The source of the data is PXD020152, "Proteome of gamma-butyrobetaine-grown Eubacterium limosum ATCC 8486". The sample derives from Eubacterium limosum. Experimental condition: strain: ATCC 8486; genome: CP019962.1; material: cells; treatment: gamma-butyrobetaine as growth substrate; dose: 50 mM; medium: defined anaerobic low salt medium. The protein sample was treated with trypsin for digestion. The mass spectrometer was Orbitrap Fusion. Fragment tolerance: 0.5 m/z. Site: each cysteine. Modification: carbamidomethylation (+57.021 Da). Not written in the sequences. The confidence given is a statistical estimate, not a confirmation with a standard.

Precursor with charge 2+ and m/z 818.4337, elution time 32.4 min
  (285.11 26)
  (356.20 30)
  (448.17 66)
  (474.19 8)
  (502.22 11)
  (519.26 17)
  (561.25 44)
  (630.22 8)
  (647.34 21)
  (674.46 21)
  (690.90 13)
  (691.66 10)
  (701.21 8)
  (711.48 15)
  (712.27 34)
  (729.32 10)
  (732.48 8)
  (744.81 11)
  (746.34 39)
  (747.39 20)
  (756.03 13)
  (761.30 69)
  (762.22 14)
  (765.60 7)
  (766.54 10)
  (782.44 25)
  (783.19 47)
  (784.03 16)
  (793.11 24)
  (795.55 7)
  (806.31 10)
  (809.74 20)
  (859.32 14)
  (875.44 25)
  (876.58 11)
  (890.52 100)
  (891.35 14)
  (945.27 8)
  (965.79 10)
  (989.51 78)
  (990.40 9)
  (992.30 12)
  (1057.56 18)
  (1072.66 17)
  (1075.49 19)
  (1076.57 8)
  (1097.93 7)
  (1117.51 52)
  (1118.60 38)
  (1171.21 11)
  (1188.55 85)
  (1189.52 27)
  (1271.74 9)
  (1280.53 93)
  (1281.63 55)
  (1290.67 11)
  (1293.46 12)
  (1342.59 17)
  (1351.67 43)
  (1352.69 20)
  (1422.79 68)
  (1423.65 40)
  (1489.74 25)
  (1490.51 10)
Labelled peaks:
y4 448.17
y5 +I 561.25
y6 +I 674.46
y8 +ES 890.52
y9 +V 989.51
y10 +Q 1117.51
y11 +Y 1280.53
y12 +A 1351.67
y13 +A 1422.79
y13++ 712.27
b3 +NVA 285.11
b4 +A 356.20
b5 +Y 519.26
b6 +Q 647.34
b7 +V 746.34
b8 +E 875.44
b10 +SI 1075.49
b11 +I 1188.55
b14 +TAE 1489.74
b5-NH3 502.22
b6-NH3 630.22
b7-NH3 729.32
b10-H2O 1057.56
b13-H2O 1342.59
y7 or y14++ 761.30
b7 13C 747.39
b8 13C 876.58
y8 13C 891.35
y9 13C 990.40
b10 13C 1076.57
y10 13C 1118.60
b11 13C 1189.52
y11 13C 1281.63
y12 13C 1352.69
y13 13C 1423.65
Putative peptide: NVAAYQVESIITAEK (99%)
Modifications: none; Calculated monoisotopic mass: 1634.8516 Da; Precursor error: +0.8 ppm; Protein: Guanylate kinase (gmk, A0AAC9QUD7); Precursor neutral mass: 1634.853 Da; Order taken from the database: N1-V2, T12-E14